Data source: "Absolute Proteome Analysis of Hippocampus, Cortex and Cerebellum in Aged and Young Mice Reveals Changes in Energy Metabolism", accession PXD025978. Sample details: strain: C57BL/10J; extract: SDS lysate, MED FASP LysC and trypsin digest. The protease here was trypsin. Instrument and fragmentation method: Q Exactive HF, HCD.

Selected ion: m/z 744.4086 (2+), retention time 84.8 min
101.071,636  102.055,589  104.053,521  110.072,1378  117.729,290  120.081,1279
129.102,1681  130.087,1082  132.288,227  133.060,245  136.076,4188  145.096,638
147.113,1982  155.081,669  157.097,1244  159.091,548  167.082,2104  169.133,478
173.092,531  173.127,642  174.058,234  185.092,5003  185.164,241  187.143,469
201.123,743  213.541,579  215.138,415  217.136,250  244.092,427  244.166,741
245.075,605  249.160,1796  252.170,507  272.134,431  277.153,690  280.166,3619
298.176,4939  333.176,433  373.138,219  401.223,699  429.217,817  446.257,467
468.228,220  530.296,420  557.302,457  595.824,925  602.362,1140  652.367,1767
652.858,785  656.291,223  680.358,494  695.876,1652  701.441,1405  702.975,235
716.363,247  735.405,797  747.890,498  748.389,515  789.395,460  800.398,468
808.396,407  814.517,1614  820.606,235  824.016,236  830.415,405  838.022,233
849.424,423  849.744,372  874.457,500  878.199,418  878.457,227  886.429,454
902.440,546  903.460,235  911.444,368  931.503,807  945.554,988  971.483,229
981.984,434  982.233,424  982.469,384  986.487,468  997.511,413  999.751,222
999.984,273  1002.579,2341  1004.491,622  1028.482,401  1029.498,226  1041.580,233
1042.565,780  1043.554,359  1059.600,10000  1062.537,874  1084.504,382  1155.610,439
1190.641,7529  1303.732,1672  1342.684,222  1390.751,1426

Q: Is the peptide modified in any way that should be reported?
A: Nope.

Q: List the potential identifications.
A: PSIMGGMIVRIGEK
Conf.: 99%

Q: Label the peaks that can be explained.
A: y10 1059.600 | y11 1190.641 | b2 185.092 | b3 298.176 | b3-H2O 280.166 | y9 1002.579 | b2-H2O 167.082 | y1 147.113 | y12 2+ 652.367 | y1-H2O 129.102 | y12 1303.732 | y13 2+ 695.876 | y7 814.517 | y13 1390.751 | a2 157.097 | y5 602.362 | y1-NH3 130.087 | y8 945.554 | y11 2+ 595.824 | b4 429.217 | precursor-H2O 2+ 735.405 | b10 1042.565 | internal-SI 201.123 | a4 401.223 | internal-SI-CO 173.127 | imm E 102.055 | imm M 104.053 | y4 446.257 | y3 333.176 | y10-H2O 1041.580 | b7-H2O 656.291 | b5-H2O 468.228

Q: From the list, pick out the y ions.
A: y1, y3, y4, y5, y7, y8, y9, y10, y11, y12 and y13.